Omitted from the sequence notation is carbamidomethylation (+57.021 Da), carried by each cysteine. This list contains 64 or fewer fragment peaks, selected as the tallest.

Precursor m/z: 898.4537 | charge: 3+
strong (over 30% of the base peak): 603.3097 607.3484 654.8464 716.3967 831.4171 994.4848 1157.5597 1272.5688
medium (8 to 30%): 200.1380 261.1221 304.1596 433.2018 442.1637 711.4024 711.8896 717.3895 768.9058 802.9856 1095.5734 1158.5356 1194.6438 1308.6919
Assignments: [(261.1221, "internal-PY"), (304.1596, "y2"), (433.2018, "y3"), (603.3097, "y5"), (607.3484, "b5"), (654.8464, "b11^2+"), (711.4024, "b12^2+"), (716.3967, "y6"), (768.9058, "b13^2+"), (831.4171, "y7"), (994.4848, "y8"), (1095.5734, "b9"), (1157.5597, "y9"), (1194.6438, "b10"), (1272.5688, "y10"), (1308.6919, "b11")]
Proposed peptides:
#1 DKLIHPYLDVNLDYYDLGIEER	99%
Modified residues: none; Molecular formula: C123H185N29O39; Calculated mass: 2692.3384 Da; Matched intensity: 88%; Bond coverage: 12 of 21; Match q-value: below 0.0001; Protein's organism: Amycolatopsis mediterranei; Order not shown by the fragments: D1-H5, P6-D9, G18-I19, E21-R22

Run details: Origin (species): Amycolatopsis mediterranei S699. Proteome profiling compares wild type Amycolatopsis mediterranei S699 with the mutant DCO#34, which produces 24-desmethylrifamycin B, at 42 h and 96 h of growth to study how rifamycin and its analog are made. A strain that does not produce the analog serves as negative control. Experimental condition: material: cells. Proteolysis was carried out with trypsin. The instrument used was Q Exactive.